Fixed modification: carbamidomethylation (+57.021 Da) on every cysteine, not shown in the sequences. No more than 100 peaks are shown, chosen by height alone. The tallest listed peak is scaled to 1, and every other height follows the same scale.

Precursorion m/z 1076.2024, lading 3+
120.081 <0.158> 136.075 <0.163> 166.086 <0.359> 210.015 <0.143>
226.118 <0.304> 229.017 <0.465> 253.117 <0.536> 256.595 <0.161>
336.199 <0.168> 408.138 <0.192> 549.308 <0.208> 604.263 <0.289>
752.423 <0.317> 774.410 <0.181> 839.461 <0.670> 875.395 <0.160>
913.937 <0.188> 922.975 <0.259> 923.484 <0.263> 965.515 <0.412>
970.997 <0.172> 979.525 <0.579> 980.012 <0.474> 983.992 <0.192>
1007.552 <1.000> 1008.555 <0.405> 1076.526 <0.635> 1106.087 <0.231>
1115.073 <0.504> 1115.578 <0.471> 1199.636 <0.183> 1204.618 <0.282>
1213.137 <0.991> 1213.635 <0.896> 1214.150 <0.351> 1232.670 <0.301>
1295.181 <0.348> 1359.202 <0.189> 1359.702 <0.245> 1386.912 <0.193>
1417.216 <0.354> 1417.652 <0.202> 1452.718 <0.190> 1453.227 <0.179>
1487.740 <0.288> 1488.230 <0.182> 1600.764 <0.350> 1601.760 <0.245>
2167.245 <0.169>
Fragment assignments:
ion	m/z
imm(F)	120.081
imm(Y)	136.075
y1	166.086
int PQ	226.118
y2	253.117
int YED	408.138
int PVYED	604.263
b7	752.423
b8	839.461
b17^2	922.975
b17^2 13C	923.484
b18-NH3^2	970.997
b18^2	979.525
b10	1007.552
b10 13C	1008.555
b21^2	1115.073
b21^2 13C	1115.578
b23-NH3^2	1204.618
b23^2	1213.137
b23^2 13C	1213.635
b12	1232.670
b25^2	1359.202
b25^2 13C	1359.702
b28^2	1487.740
b28^2 13C	1488.230
Candidate sequences:
#1 KTQTPPVSPAPQPTEERLPSSPVYEDAASF: 0.90
Mods: none
Explained intensity: 61%
Organism: Homo sapiens
Precursor neutral mass: 3225.585 Da
Stretches of unproven order: K1-V7, P9-A10, P11-Q12, P13-R17, P19-S21, P22-V23, Y24-E25, D26-A28

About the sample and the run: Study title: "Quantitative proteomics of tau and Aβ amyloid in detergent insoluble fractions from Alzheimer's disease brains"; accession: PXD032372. Source organism: Homo sapiens. Experimental condition: material: frontal cortex; clinical group: Alzheimer's disease. The digest was prepared with Lys-N. These are HCD spectra acquired on Orbitrap Eclipse.